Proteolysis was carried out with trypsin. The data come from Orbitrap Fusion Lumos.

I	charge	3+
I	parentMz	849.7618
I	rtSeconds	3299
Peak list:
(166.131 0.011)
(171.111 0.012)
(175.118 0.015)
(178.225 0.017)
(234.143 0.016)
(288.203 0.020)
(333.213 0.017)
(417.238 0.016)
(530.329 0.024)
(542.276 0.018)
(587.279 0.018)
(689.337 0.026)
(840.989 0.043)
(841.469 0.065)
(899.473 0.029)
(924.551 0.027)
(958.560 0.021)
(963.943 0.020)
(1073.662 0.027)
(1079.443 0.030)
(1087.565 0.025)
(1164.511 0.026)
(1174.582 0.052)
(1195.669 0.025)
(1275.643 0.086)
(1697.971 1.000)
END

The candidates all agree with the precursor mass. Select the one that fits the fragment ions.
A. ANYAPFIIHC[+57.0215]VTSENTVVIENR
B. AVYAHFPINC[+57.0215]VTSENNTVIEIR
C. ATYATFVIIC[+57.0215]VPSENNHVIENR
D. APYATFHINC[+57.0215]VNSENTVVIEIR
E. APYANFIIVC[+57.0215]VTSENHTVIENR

AVYAHFPINC[+57.0215]VTSENNTVIEIR, choice B.

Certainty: 0.99
Fragment annotation:
m/z 175.118: y1
m/z 288.203: y2
m/z 417.238: y3
m/z 530.329: y4
m/z 1087.565: y9
m/z 1174.582: y10
m/z 1275.643: y11
m/z 171.111: b2
m/z 542.276: b5
m/z 689.337: b6
m/z 899.473: b8
m/z 587.279: b10++